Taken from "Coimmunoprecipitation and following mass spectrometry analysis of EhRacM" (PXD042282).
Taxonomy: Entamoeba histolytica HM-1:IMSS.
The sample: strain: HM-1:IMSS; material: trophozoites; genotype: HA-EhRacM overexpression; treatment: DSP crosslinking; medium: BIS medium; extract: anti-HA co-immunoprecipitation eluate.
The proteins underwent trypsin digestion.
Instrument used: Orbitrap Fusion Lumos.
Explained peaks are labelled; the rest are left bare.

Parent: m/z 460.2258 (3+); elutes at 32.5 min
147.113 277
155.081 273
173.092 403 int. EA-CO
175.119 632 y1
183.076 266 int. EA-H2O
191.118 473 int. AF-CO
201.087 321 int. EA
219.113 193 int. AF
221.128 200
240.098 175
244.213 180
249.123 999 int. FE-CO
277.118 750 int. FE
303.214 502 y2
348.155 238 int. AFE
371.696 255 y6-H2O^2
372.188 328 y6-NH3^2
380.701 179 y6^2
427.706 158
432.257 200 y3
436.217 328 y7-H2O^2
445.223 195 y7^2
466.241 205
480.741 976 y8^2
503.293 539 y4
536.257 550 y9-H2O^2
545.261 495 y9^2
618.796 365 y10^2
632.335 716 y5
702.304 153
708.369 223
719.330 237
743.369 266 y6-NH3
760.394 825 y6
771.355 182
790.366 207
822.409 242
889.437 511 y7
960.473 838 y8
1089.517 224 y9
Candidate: AAFEAEQEAEKR (0.99)
Modifications: none | Chemical formula: C58H91N17O22 | Error: +2.3 ppm | Explained intensity: 82% | Bond coverage: 10 of 11 | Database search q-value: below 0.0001 | Organism: Entamoeba histolytica | Observed mass: 1377.656 Da